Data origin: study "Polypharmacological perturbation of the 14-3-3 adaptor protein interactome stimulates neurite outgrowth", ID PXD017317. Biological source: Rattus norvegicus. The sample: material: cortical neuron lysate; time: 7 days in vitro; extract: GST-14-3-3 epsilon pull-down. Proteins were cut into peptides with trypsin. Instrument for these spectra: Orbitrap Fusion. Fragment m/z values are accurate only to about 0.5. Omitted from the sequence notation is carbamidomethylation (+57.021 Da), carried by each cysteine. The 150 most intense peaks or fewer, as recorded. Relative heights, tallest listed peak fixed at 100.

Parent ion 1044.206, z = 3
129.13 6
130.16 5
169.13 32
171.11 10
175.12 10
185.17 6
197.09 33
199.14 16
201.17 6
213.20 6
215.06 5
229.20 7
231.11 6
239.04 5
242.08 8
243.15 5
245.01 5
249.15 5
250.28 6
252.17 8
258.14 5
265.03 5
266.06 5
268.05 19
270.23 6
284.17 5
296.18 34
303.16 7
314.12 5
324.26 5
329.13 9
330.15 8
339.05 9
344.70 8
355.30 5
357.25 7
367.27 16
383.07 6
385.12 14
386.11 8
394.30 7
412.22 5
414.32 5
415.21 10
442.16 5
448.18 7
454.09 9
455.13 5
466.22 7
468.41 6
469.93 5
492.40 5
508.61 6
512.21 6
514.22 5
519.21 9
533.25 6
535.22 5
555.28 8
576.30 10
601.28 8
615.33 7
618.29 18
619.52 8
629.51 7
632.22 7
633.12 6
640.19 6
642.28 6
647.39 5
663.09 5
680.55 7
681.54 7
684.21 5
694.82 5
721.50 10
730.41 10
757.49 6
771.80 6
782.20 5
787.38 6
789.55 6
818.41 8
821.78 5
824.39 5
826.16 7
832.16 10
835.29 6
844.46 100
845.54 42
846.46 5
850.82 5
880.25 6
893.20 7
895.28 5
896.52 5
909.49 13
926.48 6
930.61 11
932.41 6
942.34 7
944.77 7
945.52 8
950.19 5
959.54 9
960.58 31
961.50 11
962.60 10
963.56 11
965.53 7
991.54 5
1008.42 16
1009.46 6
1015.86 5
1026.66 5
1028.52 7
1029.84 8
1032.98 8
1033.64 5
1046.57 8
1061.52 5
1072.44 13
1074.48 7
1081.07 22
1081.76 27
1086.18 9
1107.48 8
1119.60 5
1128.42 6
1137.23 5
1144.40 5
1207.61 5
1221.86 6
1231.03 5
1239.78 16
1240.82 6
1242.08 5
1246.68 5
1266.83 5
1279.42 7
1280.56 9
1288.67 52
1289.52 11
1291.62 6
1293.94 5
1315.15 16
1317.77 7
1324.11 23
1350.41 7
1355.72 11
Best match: unidentified
Neutral mass: 3129.596 Da